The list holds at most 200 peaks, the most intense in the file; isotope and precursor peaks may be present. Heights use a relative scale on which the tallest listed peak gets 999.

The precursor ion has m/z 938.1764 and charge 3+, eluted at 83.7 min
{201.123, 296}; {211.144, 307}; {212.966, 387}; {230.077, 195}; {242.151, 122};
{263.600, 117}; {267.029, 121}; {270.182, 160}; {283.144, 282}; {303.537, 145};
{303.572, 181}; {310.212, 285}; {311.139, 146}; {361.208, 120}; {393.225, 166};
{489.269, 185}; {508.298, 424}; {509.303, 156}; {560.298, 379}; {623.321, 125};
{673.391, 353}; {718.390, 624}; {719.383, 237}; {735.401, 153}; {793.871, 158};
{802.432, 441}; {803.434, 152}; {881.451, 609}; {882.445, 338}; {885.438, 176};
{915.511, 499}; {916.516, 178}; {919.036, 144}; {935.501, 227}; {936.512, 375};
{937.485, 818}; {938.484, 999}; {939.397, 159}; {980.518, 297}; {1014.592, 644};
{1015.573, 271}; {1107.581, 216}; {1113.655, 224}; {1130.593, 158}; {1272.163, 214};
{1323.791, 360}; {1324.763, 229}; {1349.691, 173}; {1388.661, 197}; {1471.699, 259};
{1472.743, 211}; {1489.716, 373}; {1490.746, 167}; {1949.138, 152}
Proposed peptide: VTLSALDTHESSFTPLVVIELAQDVK
Assignment confidence: 90%
Calculated mass: 2811.4906 Da
Matched intensity: 33%
Measured neutral mass: 2811.507 Da
Order not shown by the fragments: V1-T2, L3-F13, P15-L16, D24-K26
Interpreted peaks: 201.123 is b2, 310.212 is internal-PLV, 361.208 is y3, 489.269 is y4, 560.298 is y5, 673.391 is y6, 802.432 is y7, 803.434 is y7 iso1, 915.511 is y8, 916.516 is y8 iso1, 1014.592 is y9, 1113.655 is y10, 1323.791 is y12, 1388.661 is b13, 1471.699 is b14-H2O, 1489.716 is b14

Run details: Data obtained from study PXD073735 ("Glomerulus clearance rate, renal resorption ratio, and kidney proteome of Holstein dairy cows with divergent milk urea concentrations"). Sample origin: Bos taurus. Sample details: strain: German Holstein; material: kidney cortex and medulla; medium: total mixed ration, 15% crude protein. Digestion protease: trypsin. Acquisition instrument: Q Exactive HF.